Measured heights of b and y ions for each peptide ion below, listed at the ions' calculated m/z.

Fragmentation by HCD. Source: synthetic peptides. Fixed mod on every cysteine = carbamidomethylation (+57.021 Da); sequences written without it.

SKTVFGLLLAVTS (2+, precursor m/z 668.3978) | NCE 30
1129.698 240 b11, 1030.630 490 b10, 959.592 210 b9, 846.508 260 b8,
733.424 160 b7, 620.340 30 b6, 615.876 70 b12++, 603.371 20 y6,
565.353 10 b11++, 563.319 80 b5, 515.818 90 b10++, 490.287 30 y5,
480.300 120 b9++, 423.758 80 b8++, 416.250 90 b4, 377.203 30 y4,
317.182 50 b3, 306.166 80 y3, 216.134 160 b2, 207.098 1000 y2,
106.050 50 y1

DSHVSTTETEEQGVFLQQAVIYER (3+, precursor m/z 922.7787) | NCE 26
1647.713 114 b15, 1500.645 342 b14, 1422.774 177 y12, 1401.576 190 b13,
1365.753 51 y11, 1344.555 190 b12, 1266.684 1000 y10, 1216.496 203 b11,
1119.616 519 y9, 1087.454 177 b10, 1044.479 266 b19++, 1008.961 114 b18++,
1006.532 797 y8, 958.411 101 b9, 880.902 114 b16++, 878.473 722 y7,
857.364 177 b8, 824.360 63 b15++, 750.826 253 b14++, 750.414 557 y6,
728.321 63 b7, 701.292 671 b13++, 679.377 430 y5, 672.781 114 b12++,
608.752 51 b11++, 580.309 646 y4, 560.311 38 y9++, 526.226 51 b5,
503.769 63 y8++, 467.225 722 y3, 439.194 127 b4, 340.125 101 b3,
304.162 240 y2, 175.119 215 y1

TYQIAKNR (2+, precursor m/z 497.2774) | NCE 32
892.500 40 y7, 729.437 1000 y6, 601.378 880 y5, 577.298 10 b5,
506.261 30 b4, 488.294 860 y4, 446.754 200 y7++, 417.257 170 y3,
393.177 230 b3, 365.222 160 y6++, 301.193 10 y5++, 289.162 110 y2,
265.118 240 b2, 244.651 30 y4++, 175.119 430 y1

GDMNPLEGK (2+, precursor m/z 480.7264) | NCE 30
788.397 130 y7, 657.357 320 y6, 543.314 1000 y5, 446.261 70 y4,
418.139 30 b4, 333.177 180 y3, 329.182 20 y6++, 304.096 40 b3,
272.160 60 y5++, 204.134 190 y2, 173.056 70 b2, 147.113 160 y1

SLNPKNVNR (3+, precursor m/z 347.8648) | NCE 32
727.421 290 y6, 630.368 470 y5, 502.273 870 y4, 388.230 170 y3,
364.214 380 y6++, 315.688 130 y5++, 289.162 230 y2, 201.123 130 b2,
175.119 1000 y1

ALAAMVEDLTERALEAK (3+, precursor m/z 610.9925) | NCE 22
823.925 1000 y15++, 788.406 330 y14++, 752.887 300 y13++, 687.367 200 y12++,
637.833 100 y11++, 573.312 20 y10++, 557.312 20 b6, 458.243 30 b5,
327.203 60 b4, 256.166 110 b3, 218.150 20 y2, 185.128 250 b2